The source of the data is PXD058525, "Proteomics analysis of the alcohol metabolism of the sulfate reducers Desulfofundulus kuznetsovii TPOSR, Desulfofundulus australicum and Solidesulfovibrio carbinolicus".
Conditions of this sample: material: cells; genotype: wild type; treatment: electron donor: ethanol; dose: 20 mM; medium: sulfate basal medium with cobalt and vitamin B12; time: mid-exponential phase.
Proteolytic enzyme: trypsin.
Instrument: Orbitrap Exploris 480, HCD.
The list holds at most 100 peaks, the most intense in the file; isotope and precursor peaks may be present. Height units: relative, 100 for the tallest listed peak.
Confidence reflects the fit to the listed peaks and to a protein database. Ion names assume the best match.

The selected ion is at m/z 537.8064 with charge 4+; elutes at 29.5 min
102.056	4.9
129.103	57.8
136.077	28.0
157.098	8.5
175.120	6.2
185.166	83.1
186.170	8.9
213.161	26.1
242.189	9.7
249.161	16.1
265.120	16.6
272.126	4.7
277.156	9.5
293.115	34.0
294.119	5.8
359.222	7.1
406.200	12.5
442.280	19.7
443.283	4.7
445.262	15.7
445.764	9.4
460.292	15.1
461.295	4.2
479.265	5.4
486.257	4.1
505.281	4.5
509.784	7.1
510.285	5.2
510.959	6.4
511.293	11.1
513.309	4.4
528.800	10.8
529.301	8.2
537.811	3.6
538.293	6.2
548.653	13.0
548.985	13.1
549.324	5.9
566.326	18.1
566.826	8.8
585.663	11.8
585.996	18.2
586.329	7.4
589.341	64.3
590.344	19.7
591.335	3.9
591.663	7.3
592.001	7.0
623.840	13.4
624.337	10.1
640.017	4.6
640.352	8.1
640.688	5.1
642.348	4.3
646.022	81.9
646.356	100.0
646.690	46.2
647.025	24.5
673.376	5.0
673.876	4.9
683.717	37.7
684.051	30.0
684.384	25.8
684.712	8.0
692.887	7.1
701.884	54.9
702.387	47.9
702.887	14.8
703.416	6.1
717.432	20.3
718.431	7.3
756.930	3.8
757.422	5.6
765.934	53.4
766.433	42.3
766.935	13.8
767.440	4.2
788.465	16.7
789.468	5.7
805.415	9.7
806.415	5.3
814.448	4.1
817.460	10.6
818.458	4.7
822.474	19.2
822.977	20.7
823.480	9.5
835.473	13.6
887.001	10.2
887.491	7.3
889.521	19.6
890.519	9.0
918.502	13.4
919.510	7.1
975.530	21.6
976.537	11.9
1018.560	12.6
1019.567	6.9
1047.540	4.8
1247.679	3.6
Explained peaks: y1 at 175.120 | y4 at 460.292 | y5 at 589.341 | y6 at 717.432 | y6++ at 359.222 | y7 at 788.465 | y8 at 889.521 | y8++ at 445.262 | y9 at 1018.560 | y9++ at 509.784 | y10++ at 566.326 | y11++ at 623.840 | y12++ at 673.376 | y13++ at 701.884 | y14++ at 765.934 | y14+++ at 510.959 | y15++ at 822.474 | y15+++ at 548.653 | y16++ at 887.001 | y16+++ at 591.663 | y17+++ at 646.022 | y18+++ at 683.717 | b2 at 213.161 | y4-H2O at 442.280 | y13-H2O++ at 692.887 | y14-H2O++ at 756.930 | y14-NH3++ at 757.422 | a2 at 185.166 | parent++++ at 537.811 | int. GV-CO at 129.103 | int. GV at 157.098 | int. IK at 242.189 | int. LY-CO at 249.161 | int. YE-CO at 265.120 | int. GVD at 272.126 | int. LY at 277.156 | int. YE at 293.115 | int. LYE at 406.200 | imm(E) at 102.056 | imm(Y) at 136.077 | a2 isotope at 186.170 | int. YE isotope at 294.119 | y4-H2O isotope at 443.283 | y8++ isotope at 445.764 | y4 isotope at 461.295 | y9++ isotope at 510.285 | y14+++ isotope at 511.293 | y15+++ isotope at 548.985 | y15+++ 2nd isotope at 549.324 | y10++ isotope at 566.826 | y5 isotope at 590.344 | y16+++ isotope at 592.001 | y11++ isotope at 624.337 | y17+++ isotope at 646.356 | y17+++ 2nd isotope at 646.690 | y17+++ 3rd isotope at 647.025 | y12++ isotope at 673.876 | y18+++ isotope at 684.051 | y18+++ 2nd isotope at 684.384 | y13++ isotope at 702.387 | y13++ 2nd isotope at 702.887 | y6 isotope at 718.431 | y14++ isotope at 766.433 | y14++ 2nd isotope at 766.935 | y14++ 3rd isotope at 767.440 | y7 isotope at 789.468 | y15++ isotope at 822.977 | y15++ 2nd isotope at 823.480 | y8 isotope at 890.519 | y9 isotope at 1019.567
Proposed sequence: VLYEIKGVDIETAKEALTR
Estimated confidence: confident
Modified residues: none
Elemental formula: C96H162N24O31
Calculated monoisotopic mass: 2147.1838 Da
Cleavages seen: 16 of 18
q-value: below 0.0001
Precursor neutral mass: 2147.196 Da